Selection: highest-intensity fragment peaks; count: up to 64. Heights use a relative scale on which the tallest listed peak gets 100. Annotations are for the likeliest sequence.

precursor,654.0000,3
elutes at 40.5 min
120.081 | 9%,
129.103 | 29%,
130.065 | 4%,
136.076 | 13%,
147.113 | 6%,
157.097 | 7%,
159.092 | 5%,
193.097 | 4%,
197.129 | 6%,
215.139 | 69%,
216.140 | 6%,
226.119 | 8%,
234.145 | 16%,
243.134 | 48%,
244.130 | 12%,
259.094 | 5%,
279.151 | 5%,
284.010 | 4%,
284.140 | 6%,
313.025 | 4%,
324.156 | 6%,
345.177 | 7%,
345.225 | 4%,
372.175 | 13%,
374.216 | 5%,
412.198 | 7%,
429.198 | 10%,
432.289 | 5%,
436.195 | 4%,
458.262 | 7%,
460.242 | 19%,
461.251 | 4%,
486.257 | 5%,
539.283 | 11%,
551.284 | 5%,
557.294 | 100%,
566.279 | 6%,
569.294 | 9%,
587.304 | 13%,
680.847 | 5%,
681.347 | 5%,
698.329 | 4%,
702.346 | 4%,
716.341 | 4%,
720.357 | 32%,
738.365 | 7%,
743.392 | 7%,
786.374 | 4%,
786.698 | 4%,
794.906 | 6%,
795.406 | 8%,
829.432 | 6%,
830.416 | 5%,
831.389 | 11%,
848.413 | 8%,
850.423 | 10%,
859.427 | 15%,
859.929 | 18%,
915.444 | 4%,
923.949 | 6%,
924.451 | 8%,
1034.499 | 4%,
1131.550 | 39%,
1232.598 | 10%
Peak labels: 147.113: y1, 234.145: y2, 460.242: y4, 557.294: y5, 279.151: y5 2+, 720.357: y6, 848.413: y7, 1034.499: y8, 1131.550: y9, 566.279: y9 2+, 1232.598: y10, 680.847: y11 2+, 738.365: y12 2+, 794.906: y13 2+, 859.427: y14 2+, 923.949: y15 2+, 243.134: b2, 372.175: b3, 829.432: b7, 702.346: b11 2+, 129.103: y1-H2O, 345.177: y3-H2O, 539.283: y5-H2O, 831.389: y7-NH3, 850.423: y14-H2O 2+, 915.444: y15-NH3 2+, 215.139: a2, 244.130: internal DK, 259.094: internal EE, 284.140: internal PW, 324.156: internal PPE, 412.198: internal PWQ, 458.262: internal LDKT, 486.257: internal ELDK, 136.076: Imm-Y, 159.092: Imm-W, 681.347: y11 2+ isotope, 795.406: y13 2+ isotope, 859.929: y14 2+ isotope, 924.451: y15 2+ isotope
Proposed peptide: LEELDKTPWQYPPESK (90%)
PTMs: none
Formula: C90H134N20O29
Calculated mass: 1958.9626 Da
Protein: 2-hydroxyacyl-CoA lyase 1 (HACL1, Q9UJ83)
Location: 333-348
Observed mass: 1958.978 Da

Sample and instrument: The biological source of the sample is Homo sapiens. Fragmentation by HCD.